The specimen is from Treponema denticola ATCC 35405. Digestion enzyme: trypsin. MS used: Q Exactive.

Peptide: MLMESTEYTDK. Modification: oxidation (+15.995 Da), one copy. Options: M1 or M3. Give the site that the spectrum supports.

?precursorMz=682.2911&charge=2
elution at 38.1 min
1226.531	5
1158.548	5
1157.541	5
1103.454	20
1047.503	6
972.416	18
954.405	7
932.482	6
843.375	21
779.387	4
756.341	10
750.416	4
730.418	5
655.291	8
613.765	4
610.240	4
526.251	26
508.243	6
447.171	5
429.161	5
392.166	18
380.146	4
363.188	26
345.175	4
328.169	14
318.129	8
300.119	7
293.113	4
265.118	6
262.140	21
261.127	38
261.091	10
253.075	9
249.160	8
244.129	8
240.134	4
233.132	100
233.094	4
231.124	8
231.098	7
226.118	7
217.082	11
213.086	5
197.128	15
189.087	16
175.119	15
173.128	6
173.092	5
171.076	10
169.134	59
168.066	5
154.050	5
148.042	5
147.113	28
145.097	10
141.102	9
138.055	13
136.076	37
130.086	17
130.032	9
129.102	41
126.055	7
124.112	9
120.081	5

The position is M1, as in M(+15.99)LMESTEYTDK. The modification must be on M1, not on M3, to fit b2 at 261.127 and y9 at 1103.454.

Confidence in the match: almost certain, 99%
Assigned peaks:
| m/z | ion |
|---|---|
| 233.132 | a2 |
| 129.102 | y1-H2O |
| 261.127 | b2 |
| 136.076 | immonium Y |
| 147.113 | y1 |
| 526.251 | y4 |
| 363.188 | y3 |
| 843.375 | y7 |
| 262.140 | y2 |
| 1103.454 | y9 |
| 392.166 | b3 |
| 972.416 | y8 |
| 130.086 | y1-NH3 |
| 189.087 | int(ST) |
| 197.128 | b2-CH4SO |
| 328.169 | b3-CH4SO |
| 217.082 | int(ES) |
| 756.341 | y6 |
| 261.091 | int(ME) |
| 171.076 | int(ST-H2O) |
| 244.129 | y2-H2O |
| 655.291 | y5 |
| 318.129 | int(EST) |
| 954.405 | y8-H2O |
| 231.098 | int(TE) |
| 300.119 | int(EST-H2O) |
| 265.118 | int(YT) |
| 508.243 | y4-H2O |
| 213.086 | int(TE-H2O) |
| 447.171 | int(ESTE) |
| 233.094 | int(ME-CO) |
| 293.113 | int(EY) |
| 345.175 | y3-H2O |
| 380.146 | int(YTD) |